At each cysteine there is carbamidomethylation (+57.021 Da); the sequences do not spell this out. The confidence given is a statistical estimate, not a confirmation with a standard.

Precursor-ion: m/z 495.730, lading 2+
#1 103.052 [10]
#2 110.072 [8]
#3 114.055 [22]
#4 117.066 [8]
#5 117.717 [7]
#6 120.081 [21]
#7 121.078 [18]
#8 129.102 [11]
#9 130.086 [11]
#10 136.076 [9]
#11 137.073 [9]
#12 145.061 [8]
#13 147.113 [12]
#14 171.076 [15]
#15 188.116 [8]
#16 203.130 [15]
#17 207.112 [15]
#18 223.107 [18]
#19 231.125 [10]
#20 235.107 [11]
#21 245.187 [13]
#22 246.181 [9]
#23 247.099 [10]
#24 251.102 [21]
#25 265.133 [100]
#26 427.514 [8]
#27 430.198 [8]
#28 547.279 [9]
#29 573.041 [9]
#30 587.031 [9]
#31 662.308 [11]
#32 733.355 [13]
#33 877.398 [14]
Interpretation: [Acetyl]-AGSADDWVK 99%
Modifications: acetylation on the N-terminus
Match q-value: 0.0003
Protein match: 3-hydroxyisobutyryl-CoA hydrolase (LOC112291583, A9SE82)
Species: Physcomitrium patens
Neutral mass: 989.445 Da
Residues whose order the peaks leave open: D6-W7
Ion assignments:
* 114.055 = b1
* 171.076 = b2
* 877.398 = y8
* 733.355 = y6
* 147.113 = y1
* 662.308 = y5
* 129.102 = y1-H2O
* 130.086 = y1-NH3
* 547.279 = y4
* 246.181 = y2
* 430.198 = y8-H2O^2+

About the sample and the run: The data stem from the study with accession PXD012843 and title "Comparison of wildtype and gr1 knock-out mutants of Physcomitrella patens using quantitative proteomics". The sample derives from Physcomitrium patens. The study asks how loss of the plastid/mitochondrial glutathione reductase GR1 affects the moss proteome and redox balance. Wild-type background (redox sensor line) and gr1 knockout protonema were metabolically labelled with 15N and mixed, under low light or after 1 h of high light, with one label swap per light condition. Sample conditions: material: protonema; treatment: high light; time: 1 h; mixed genotypes: wild type background (plastid roGFP2 sensor line) and gr1 knockout. Digestion was done with trypsin. The fragmentation method was HCD, and the measurements were made on Q Exactive.